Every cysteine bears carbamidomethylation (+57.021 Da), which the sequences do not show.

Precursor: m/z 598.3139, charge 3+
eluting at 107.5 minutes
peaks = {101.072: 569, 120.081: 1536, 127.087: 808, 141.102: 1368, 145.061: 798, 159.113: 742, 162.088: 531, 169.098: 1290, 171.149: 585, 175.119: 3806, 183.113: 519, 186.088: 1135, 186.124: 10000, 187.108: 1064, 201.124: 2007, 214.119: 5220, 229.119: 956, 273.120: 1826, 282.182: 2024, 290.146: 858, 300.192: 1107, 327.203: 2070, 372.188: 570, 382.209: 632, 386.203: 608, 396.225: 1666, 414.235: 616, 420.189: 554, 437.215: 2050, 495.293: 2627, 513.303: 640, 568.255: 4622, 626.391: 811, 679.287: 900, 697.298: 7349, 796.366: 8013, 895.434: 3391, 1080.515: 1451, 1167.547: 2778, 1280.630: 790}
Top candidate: NVISVLSGQVVEMFDR
Match confidence: almost certain
Formula: C78H129N21O25S; Matched intensity: 95%; Protein match: Protein FAM83G (FAM83G, A6ND36); Residues: 283-298; Species: Homo sapiens; Precursor neutral mass: 1791.920 Da
Matched peaks:
immonium Q 101.072
immonium F 120.081
internal SG 145.061
internal SV-CO 159.113
internal SV-H2O 169.098
y(1) 175.119
internal IS-H2O 183.113
internal GQ 186.088
a(2) 186.124
internal SV 187.108
internal IS 201.124
b(2) 214.119
internal VE 229.119
y(2)-NH3 273.120
internal VIS-H2O 282.182
y(2) 290.146
internal VIS 300.192
b(3) 327.203
internal SGQV 372.188
internal LSGQ 386.203
b(4)-H2O 396.225
b(4) 414.235
y(3)-NH3 420.189
y(3) 437.215
b(5)-H2O 495.293
b(5) 513.303
y(4) 568.255
b(6) 626.391
y(5)-H2O 679.287
y(5) 697.298
y(6) 796.366
y(7) 895.434
y(9) 1080.515
y(10) 1167.547
y(11) 1280.630

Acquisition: The sample analysed here came from Homo sapiens. Sample details: material: bladder tissue; method: LC-MS/MS, Q Exactive HF. For digestion, trypsin was used. Dissociation method: HCD.